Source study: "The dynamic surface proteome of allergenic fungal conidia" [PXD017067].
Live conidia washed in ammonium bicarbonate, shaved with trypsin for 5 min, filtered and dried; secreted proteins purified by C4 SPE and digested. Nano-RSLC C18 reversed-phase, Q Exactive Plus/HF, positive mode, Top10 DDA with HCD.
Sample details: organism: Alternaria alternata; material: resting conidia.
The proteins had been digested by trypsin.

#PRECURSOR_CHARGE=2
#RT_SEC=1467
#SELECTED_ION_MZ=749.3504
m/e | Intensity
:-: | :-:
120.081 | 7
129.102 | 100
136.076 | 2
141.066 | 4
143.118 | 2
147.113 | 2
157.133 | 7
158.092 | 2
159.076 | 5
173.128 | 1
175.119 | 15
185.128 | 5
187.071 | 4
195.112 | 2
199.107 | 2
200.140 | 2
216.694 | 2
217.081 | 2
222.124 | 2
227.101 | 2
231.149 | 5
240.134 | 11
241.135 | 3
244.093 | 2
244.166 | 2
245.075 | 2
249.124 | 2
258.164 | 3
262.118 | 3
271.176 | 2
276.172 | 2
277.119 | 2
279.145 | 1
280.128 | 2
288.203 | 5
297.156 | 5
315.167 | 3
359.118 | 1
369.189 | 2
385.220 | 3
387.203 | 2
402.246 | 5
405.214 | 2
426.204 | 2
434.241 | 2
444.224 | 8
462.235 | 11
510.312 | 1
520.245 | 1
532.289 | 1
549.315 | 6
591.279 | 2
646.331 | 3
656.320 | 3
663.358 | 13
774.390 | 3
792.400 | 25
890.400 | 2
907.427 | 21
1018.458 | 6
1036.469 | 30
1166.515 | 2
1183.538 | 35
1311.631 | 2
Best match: GEKFEDENFNLR
ID confidence: 99%
Modifications: none | Molecular formula: C65H96N18O23 | Theoretical neutral mass: 1496.6896 Da | Mass error: -2.2 ppm | From protein: Peptidyl-prolyl cis-trans isomerase (AA0117_g1299, A0A177DYN7) | Observed mass: 1496.686 Da | Cleavage: one end was not made by the enzyme
Peaks accounted for: 120.081 immonium F | 158.092 y1-17 | 159.076 a2 | 175.119 y1 | 187.071 b2 | 217.081 int(ED-28) | 244.093 int(EN) | 245.075 int(ED) | 249.124 int(FE-28) | 262.118 int(NF) | 271.176 y2-17 | 276.172 int(KF) | 277.119 int(FE) | 288.203 y2 | 297.156 b3-18 | 315.167 b3 | 359.118 int(DEN) | 385.220 y3-17 | 387.203 int(EKF-18) | 402.246 y3 | 405.214 int(EKF) | 434.241 a4 | 444.224 b4-18 | 462.235 b4 | 532.289 y4-17 | 549.315 y4 | 591.279 b5 | 646.331 y5-17 | 656.320 y10^2 | 663.358 y5 | 774.390 y6-18 | 792.400 y6 | 890.400 y7-17 | 907.427 y7 | 1018.458 y8-18 | 1036.469 y8 | 1166.515 y9-17 | 1183.538 y9 | 1311.631 y10